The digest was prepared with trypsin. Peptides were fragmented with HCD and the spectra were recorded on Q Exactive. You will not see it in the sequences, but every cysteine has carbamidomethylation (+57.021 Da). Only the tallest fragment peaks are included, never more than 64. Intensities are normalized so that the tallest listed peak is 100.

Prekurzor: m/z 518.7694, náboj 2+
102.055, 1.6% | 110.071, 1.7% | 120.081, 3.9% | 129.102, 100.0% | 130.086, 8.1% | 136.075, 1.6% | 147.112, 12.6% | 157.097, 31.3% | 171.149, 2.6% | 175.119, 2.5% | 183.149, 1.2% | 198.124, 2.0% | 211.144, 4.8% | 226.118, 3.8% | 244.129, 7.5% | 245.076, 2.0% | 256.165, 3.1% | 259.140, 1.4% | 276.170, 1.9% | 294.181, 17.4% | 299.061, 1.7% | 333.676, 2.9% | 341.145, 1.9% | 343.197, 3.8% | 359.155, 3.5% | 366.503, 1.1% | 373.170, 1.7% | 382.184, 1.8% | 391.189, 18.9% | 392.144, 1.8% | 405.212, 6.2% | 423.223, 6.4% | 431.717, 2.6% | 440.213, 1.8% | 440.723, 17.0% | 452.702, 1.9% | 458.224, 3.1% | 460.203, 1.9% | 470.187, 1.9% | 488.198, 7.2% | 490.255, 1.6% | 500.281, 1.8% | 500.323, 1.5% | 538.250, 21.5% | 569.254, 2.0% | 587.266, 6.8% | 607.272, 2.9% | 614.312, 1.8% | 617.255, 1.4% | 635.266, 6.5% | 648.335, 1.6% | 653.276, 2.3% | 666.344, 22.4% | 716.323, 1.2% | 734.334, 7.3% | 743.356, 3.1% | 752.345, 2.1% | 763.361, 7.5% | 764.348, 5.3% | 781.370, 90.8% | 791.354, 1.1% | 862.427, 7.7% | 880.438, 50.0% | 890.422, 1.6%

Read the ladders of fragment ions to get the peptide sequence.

The precursor ion (m/z 518.7694, charge 2+) has a neutral mass of 1035.524 Da.

y series (read from the C-terminus; start 19.018, water plus a proton):
y1 147.112: +128.094 = K
y2 294.181: +147.069 = F
y3 423.223: +129.042 = E
y4 538.250: +115.027 = D
y5 666.344: +128.094 = K
y6 781.370: +115.026 = a gap consistent with D
y7 880.438: +99.068 = V
Step from the last y ion to MH+: 156.09 = tentatively R, or G + V, order unknown

From the N-terminus, the b series, with one proton (1.007) as its origin:
b? 157.097: +156.090 = tentatively R, or G + V, order unknown
b? 256.165: +99.068 = V
b? 614.312: +358.147 = an open gap
b? 743.356: +129.044 = E
b? 890.422: +147.066 = F
Subtract the last b ion from the whole peptide (MH+, less water): 128.10 = K

Partial sequence: <156.090>V<115.026>KDEFK.

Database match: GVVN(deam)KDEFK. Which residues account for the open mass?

Gap 156.090 -> GV (156.090)
Gap 115.026 -> N(deam) (115.027)
Whole peptide: calculated 1035.524 Da, measured 1035.524.

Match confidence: confident, 99%
Annotation: a2 at 129.102; y6 at 781.370; y7 at 880.438; b2 at 157.097; y5 at 666.344; y4 at 538.250; y6 2+ at 391.189; y2 at 294.181; y7 2+ at 440.723; y1 at 147.112; y1-NH3 at 130.086; y7-H2O at 862.427; int. N(deam)K at 244.129; y6-H2O at 763.361; int. N(deam)KDE at 488.198; y3 at 423.223; y3-H2O at 405.212; y6-NH3 at 764.348; imm(F) at 120.081; int. VN(deam)K at 343.197; int. N(deam)KD at 359.155; b7 at 743.356; int. VN(deam)KD at 458.224; b3 at 256.165; y5 2+ at 333.676; y7-H2O 2+ at 431.717; int. DE at 245.076; y2-H2O at 276.170; y6-H2O 2+ at 382.184; b6 at 614.312; int. DEF at 392.144; int. KDE at 373.170; imm(E) at 102.055; y5-H2O at 648.335; y8 2+ at 490.255; b8 at 890.422